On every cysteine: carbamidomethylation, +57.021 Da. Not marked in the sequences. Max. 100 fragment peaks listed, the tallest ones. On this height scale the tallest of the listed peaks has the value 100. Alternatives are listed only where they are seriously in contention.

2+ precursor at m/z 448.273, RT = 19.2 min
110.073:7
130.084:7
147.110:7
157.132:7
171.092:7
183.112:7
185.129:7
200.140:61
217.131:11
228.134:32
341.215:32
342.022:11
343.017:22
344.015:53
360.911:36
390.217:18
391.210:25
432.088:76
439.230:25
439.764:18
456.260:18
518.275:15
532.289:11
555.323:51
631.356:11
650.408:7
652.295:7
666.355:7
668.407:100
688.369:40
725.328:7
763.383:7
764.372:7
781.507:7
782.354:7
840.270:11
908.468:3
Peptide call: NLLVTAHK
ID confidence: high
Monoisotopic mass: 894.5287 Da
Explained intensity: 47%
Cleavages seen: 5 of 7
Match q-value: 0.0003
Order taken from the database: T5-H7
Fragment ions: y6+ at 668.407; a2+ at 200.140; y5+ at 555.323; b2+ at 228.134; b3+ at 341.215; y4-NH3+ at 439.230; precursor-NH3++ at 439.764; y4+ at 456.260; immonium H at 110.073; y1-NH3+ at 130.084; y1+ at 147.110; y6-H2O+ at 650.408; y7+ at 781.507

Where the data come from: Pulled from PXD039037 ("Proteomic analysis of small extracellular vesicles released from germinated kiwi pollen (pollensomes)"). Derived from Actinidia chinensis. Sample conditions: material: extracellular vesicles from pollen; treatment: germinated pollen; medium: germination medium (10% sucrose, boric acid, calcium nitrate). The proteins had been digested by trypsin. Which instrument? TripleTOF 6600.